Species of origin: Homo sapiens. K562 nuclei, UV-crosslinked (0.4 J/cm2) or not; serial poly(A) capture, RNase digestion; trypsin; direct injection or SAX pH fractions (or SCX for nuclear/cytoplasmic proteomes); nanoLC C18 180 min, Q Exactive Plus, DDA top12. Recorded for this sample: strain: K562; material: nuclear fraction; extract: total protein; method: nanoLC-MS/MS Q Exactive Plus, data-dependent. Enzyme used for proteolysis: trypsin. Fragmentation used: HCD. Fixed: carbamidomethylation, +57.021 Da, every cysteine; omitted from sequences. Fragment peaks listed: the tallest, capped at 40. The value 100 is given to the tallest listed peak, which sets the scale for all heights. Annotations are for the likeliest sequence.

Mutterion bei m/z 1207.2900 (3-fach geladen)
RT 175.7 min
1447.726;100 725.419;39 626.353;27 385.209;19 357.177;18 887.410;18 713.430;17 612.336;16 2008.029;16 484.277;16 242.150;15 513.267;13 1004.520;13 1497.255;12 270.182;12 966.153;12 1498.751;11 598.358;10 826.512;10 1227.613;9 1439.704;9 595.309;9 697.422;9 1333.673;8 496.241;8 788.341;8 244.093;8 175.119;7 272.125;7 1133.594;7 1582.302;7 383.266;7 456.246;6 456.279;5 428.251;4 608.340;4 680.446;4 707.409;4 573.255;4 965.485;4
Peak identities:
* 175.119 = y1+ +R
* 713.430 = y6+
* 826.512 = y7+ +I
* 2008.029 = y19+
* 1004.520 = y19++
* 1333.673 = y27++
* 1447.726 = y29++ +PM
* 1497.255 = y30++ +V
* 1582.302 = y32++ +GL
* 242.150 = b2+ +IQ
* 357.177 = b3+ +D
* 456.246 = b4+ +V
* 513.267 = b5+ +G
* 626.353 = b6+ +L
* 725.419 = b7+ +V
* 496.241 = b5-NH3+
* 608.340 = b6-H2O+
* 707.409 = b7-H2O+
* 428.251 = a4+
* 598.358 = a6+
* 697.422 = a7+
* 244.093 = QD internal
* 270.182 = VGL internal
* 272.125 = DVG internal
* 385.209 = DVGL internal
* 573.255 = PMGGVM internal
Sequences that fit:
  IQDVGLVPMGGVMSGAVPAAAAQEAVEEDIPIAKER isolated at M+1 - high
Molecular formula: C156H260N42O52S2; Theoretical neutral mass: 3617.8433 Da; Share of listed intensity explained: 75%; Cleavages seen: 11 of 35; Protein: Large ribosomal subunit protein bL12m (MRPL12, P52815); Residues: 92-127; Species: Homo sapiens; Stretches of unproven order: I1-Q2, P8-M9, G10-V17, P18-D29, P31-E35